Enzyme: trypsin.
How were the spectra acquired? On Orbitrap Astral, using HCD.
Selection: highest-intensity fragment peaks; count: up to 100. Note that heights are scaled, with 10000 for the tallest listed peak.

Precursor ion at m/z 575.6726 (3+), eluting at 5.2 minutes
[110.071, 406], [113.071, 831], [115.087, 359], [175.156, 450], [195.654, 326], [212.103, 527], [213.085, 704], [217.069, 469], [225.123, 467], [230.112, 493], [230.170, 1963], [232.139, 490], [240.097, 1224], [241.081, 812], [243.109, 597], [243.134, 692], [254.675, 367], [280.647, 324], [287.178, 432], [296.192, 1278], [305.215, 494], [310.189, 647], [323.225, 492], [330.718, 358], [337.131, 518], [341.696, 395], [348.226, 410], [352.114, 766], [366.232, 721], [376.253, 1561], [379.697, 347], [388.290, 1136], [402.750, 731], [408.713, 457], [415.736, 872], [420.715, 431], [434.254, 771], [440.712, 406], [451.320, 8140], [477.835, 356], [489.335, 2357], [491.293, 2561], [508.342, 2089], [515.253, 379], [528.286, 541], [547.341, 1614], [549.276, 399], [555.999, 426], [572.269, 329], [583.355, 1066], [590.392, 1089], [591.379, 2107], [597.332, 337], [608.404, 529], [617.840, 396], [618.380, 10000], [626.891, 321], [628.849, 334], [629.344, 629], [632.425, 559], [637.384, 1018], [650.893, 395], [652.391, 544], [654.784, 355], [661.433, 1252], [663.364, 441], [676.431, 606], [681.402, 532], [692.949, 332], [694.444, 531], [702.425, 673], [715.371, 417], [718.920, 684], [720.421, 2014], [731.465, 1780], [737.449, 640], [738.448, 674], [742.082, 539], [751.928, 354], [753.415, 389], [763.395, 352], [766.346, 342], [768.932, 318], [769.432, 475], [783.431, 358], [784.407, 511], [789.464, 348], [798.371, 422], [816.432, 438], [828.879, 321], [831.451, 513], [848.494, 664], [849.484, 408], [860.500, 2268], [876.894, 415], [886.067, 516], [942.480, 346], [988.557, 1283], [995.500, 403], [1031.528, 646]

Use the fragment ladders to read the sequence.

Neutral mass 1723.996 Da (precursor m/z 575.6726, 3+).

y ladder as read from the C-terminus, with water plus a proton (19.018) as the base:
y1 451.320: +432.302 = K(+304.21)
y2 608.404: +157.084 = R(+0.98)
y3 737.449: +129.045 = E
From the final y ion to the whole peptide (MH+): 987.55 = unidentified residues

The b ladder begins at 1.007 (a proton) and is read from the N-terminus:
b1 376.253: +375.246 = A with the terminal +304.21
b2 489.335: +113.082 = L/I
b3 618.380: +129.045 = E
b4 731.465: +113.085 = L/I
b5 860.500: +129.035 = E
b6 988.557: +128.057 = Q
From the last b ion up to MH+ less water: 718.44 = unidentified residues

The spectrum matches [TMTpro]-ALELEQER[Deamidated]K[TMTpro], whose calculated mass is 1723.997 Da. Caveat: nothing in these steps tells L from I.

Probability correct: 0.90
Fragment matches: y1 (451.320); y2 (608.404); y3 (737.449); b1 (376.253); b2 (489.335); b3 (618.380); b4 (731.465); b5 (860.500); b6 (988.557); y2-NH3 (591.379); y2-NH3^2+ (296.192); y3-NH3 (720.421); y4-NH3 (848.494); b8-H2O^2+ (628.849); b8-NH3^2+ (629.344); a3 (590.392); int(LE-H2O) (225.123); int(LE) (243.134); cleaved tag (305.215)